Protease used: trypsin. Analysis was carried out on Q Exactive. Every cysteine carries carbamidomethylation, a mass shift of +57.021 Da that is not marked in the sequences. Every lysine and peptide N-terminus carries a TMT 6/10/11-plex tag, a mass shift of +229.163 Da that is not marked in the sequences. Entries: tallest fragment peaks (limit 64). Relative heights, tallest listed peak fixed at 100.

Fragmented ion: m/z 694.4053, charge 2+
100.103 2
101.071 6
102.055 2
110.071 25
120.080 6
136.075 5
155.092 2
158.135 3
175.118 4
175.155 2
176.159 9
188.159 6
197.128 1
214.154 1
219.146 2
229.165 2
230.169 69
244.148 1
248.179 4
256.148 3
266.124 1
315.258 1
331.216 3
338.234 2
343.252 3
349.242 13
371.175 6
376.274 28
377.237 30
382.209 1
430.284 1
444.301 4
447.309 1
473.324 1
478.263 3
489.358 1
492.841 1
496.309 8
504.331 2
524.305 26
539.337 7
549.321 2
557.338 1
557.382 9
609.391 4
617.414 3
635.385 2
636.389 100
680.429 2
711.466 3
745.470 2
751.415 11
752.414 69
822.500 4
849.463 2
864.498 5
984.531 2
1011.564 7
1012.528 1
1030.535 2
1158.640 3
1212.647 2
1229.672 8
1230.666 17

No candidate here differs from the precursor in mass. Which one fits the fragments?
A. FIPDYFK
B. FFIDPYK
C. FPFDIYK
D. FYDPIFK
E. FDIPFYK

Option B. The counts of b and y ions that match are 4 for A, 11 for B, 6 for C, 4 for D and 6 for E.

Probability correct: 99%
Peak annotations: [(120.080, "Imm-F"), (136.075, "Imm-Y"), (230.169, "tag ion"), (349.242, "a1"), (376.274, "y1"), (377.237, "b1"), (496.309, "a2"), (524.305, "b2"), (539.337, "y2"), (609.391, "a3"), (636.389, "y3"), (751.415, "y4"), (752.414, "b4"), (849.463, "b5"), (864.498, "y5"), (984.531, "a6"), (1011.564, "y6"), (1012.528, "b6")]